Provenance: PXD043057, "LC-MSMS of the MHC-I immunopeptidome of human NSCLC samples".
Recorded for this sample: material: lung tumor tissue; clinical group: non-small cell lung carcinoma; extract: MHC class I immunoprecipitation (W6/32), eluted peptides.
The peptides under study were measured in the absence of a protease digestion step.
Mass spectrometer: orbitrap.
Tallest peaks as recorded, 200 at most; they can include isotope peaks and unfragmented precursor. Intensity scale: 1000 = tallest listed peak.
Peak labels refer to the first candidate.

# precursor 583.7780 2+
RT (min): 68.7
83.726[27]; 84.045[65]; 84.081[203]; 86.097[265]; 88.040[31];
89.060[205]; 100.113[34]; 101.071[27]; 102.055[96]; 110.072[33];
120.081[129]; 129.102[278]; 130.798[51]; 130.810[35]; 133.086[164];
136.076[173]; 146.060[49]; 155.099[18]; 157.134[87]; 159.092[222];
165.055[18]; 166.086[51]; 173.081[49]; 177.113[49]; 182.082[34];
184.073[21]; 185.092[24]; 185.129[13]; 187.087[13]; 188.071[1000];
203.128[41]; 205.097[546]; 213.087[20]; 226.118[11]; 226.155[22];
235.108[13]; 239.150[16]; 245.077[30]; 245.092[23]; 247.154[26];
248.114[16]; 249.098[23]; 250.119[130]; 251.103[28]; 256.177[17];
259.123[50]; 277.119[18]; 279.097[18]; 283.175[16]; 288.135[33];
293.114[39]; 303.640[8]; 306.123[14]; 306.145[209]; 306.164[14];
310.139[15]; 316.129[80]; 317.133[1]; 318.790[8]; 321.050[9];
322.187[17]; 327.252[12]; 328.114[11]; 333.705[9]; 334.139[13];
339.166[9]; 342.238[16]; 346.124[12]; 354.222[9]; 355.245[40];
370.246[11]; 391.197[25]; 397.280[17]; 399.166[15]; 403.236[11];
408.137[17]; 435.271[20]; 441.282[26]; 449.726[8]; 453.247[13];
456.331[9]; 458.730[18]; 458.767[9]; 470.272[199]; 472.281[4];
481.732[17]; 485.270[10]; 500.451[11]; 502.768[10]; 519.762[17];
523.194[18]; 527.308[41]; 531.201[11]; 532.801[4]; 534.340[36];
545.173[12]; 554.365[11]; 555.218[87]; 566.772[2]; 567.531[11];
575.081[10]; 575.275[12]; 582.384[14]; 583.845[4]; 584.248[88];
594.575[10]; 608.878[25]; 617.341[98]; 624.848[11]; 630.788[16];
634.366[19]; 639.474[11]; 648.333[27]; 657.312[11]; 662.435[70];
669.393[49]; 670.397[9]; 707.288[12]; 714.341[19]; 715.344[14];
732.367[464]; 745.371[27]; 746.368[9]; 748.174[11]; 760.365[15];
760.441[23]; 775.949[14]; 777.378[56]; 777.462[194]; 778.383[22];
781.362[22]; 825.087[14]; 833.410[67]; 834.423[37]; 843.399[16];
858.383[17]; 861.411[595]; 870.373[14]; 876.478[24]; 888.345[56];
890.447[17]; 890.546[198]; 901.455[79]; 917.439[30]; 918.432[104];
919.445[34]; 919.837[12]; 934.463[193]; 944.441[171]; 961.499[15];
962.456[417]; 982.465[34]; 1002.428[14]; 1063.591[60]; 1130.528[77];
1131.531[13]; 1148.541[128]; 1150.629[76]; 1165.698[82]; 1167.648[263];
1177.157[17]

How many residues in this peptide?
Number of residues: 9.

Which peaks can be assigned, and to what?
ion	m/z
y1	205.097
y2	306.145
b2	256.177
b3	355.245
b4	470.272
b5	617.341
b6	732.367
b7	861.411
b8	962.456
b8^2+	481.732
y1-18	187.087
y2-18	288.135
b2-17	239.150
b4-17	453.247
b7-18	843.399
b8-18	944.441
a3	327.252
a7	833.410
a8	934.463
int(DET-18)	328.114
int(DET)	346.124
immonium E-18	84.045
immonium D	88.040
immonium E	102.055
immonium F	120.081
immonium W	159.092

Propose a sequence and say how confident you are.
RVVDFDETW
Confidence: 0.99
Likely co-fragmented peptide: AIKQLDYEW (2+, m/z 583.30): b2 185.129, y2 334.139, b4 441.282, b5 554.365, b6 669.393, b8 961.499